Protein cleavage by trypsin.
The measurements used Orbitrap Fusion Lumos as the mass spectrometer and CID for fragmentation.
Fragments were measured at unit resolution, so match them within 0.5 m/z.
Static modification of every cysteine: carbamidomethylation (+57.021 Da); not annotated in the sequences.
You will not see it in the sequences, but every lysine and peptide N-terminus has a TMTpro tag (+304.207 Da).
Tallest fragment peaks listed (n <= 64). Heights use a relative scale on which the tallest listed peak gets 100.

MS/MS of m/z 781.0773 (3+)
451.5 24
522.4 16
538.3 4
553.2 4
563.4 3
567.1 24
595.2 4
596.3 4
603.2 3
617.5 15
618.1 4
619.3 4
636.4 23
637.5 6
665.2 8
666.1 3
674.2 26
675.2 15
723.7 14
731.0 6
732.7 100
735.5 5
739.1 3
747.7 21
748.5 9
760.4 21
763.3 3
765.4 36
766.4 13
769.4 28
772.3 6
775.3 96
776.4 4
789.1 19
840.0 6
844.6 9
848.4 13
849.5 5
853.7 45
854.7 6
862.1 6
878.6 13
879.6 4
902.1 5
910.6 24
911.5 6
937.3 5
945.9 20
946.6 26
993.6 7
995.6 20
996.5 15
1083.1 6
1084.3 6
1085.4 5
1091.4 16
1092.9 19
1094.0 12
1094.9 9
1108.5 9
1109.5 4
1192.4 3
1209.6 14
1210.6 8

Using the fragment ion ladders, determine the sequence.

The neutral mass calculated from the precursor m/z 781.0773 and charge 3+ is 2340.210 Da.

y ions in order from the C-terminus, measured from water plus a proton (19.018):
y1 451.5: +432.5 = K(+304.21)
y2 522.4: +70.9 = A
y3 636.4: +114.0 = N
y4 765.4: +129.0 = E
y5 878.6: +113.2 = L/I
y6 993.6: +115.0 = D
y7 1108.5: +114.9 = D
y8 1209.6: +101.1 = T
How far from the last y ion to MH+? 1131.6 = a stretch that the mass alone does not identify

Take a proton (1.007) as the start and read the b series from the N-terminus:
b2 563.4: +562.4 = maybe E + E, after taking off the terminal +304.21
b4 735.5: +172.1 = maybe A + T, or D + G; order not shown
b5 848.4: +112.9 = L/I
b6 995.6: +147.2 = F

From b 995.6, y 1209.6 and the neutral mass: 137.0 = H

Together the steps give [562.4][172.1]LFHTDDLENAK, with each open stretch written as its mass. Read L as L or I.

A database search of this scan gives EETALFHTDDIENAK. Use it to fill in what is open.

562.4: (tmtpro)-EE, 562.292 by calculation
172.1: TA, 172.085 by calculation
Whole peptide: calculated 2340.209 Da, measured 2340.210.

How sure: 99%
Fragment ions: 451.5 -> y1 | 522.4 -> y2 | 636.4 -> y3 | 765.4 -> y4 | 878.6 -> y5 | 993.6 -> y6 | 1108.5 -> y7 | 1209.6 -> y8 | 674.2 -> y9++ | 747.7 -> y10++ | 563.4 -> b2 | 735.5 -> b4 | 848.4 -> b5 | 995.6 -> b6 | 567.1 -> b7++ | 617.5 -> b8++ | 732.7 -> b10++ | 789.1 -> b11++ | 853.7 -> b12++ | 910.6 -> b13++ | 844.6 -> b12-H2O++ | 775.3 -> p-H2O+++ | 637.5 -> y3 iso1 | 766.4 -> y4 iso1 | 849.5 -> b5 iso1 | 879.6 -> y5 iso1 | 996.5 -> b6 iso1 | 1109.5 -> y7 iso1 | 1210.6 -> y8 iso1